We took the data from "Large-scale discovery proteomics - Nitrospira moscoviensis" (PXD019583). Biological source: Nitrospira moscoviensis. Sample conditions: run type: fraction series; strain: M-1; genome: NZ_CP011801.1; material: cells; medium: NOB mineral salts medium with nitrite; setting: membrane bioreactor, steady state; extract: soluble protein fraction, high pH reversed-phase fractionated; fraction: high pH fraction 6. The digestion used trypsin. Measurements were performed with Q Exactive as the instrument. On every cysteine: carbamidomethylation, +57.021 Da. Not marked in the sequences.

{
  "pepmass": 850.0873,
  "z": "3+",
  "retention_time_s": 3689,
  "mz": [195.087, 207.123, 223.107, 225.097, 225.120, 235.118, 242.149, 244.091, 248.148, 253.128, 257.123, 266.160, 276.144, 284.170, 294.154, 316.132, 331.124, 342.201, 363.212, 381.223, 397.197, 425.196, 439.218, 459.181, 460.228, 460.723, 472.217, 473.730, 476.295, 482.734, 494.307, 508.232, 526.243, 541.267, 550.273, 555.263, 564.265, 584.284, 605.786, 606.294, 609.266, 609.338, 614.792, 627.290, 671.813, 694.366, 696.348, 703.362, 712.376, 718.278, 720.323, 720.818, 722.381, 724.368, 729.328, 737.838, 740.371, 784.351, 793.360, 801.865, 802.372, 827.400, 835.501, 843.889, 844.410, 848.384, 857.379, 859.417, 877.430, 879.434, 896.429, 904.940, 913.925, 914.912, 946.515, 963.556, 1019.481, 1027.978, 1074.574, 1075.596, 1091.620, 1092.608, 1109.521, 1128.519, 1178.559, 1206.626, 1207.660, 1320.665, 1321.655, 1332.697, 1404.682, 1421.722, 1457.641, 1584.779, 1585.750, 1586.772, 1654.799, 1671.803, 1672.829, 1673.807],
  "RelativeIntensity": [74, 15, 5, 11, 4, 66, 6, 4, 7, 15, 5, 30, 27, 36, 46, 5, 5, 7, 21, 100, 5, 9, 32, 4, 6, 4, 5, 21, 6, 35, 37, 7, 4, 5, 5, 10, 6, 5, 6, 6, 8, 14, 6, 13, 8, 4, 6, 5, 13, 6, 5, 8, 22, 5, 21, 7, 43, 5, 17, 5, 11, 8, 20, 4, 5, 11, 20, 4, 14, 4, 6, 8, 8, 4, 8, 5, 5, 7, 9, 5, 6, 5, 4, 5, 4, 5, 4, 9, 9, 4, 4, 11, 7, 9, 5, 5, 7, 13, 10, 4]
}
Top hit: HGVMTTIHSYTNDQQLLDLPHK, near certain
Elemental formula: C111H174N32O35S
Calculated mass: 2547.2540 Da
Bonds covered: 19 of 21
Protein match: Glyceraldehyde-3-phosphate dehydrogenase (gapA, A0A0K2G8Y1)
Neutral mass: 2547.240 Da
Peak labels: b2 = 195.087; int PH-CO = 207.123; int HS = 225.097; int PH = 235.118; int QL = 242.149; int DQ = 244.091; int QQ = 257.123; a3 = 266.160; b3-H2O = 276.144; y2 = 284.170; b3 = 294.154; int TND = 331.124; int LLD = 342.201; y3-H2O = 363.212; y3 = 381.223; a4 = 397.197; b4 = 425.196; b8²⁺ = 439.218; int TNDQ = 459.181; b9-H2O²⁺ = 473.730; y4-H2O = 476.295; b9²⁺ = 482.734; y4 = 494.307; b5-H2O = 508.232; b5 = 526.243; b10-H2O²⁺ = 555.263; b10²⁺ = 564.265; b11-H2O²⁺ = 605.786; y5 = 609.338; b11²⁺ = 614.792; b6 = 627.290; b12²⁺ = 671.813; a7 = 712.376; b13-H2O²⁺ = 720.323; b13-NH3²⁺ = 720.818; b13²⁺ = 729.328; b7 = 740.371; b14-H2O²⁺ = 784.351; b14²⁺ = 793.360; y14-H2O²⁺ = 827.400; y7 = 835.501; p-NH3³⁺ = 844.410; b15-H2O²⁺ = 848.384; b15²⁺ = 857.379; b8-H2O = 859.417; b8 = 877.430; y15-NH3²⁺ = 896.429; y15²⁺ = 904.940; b16²⁺ = 913.925; y8 = 963.556; b18²⁺ = 1027.978; y9-NH3 = 1074.574; y9 = 1091.620; b10-H2O = 1109.521; y10 = 1206.626; y12 = 1421.722; b13 = 1457.641; y13 = 1584.779; y14-NH3 = 1654.799; y14 = 1671.803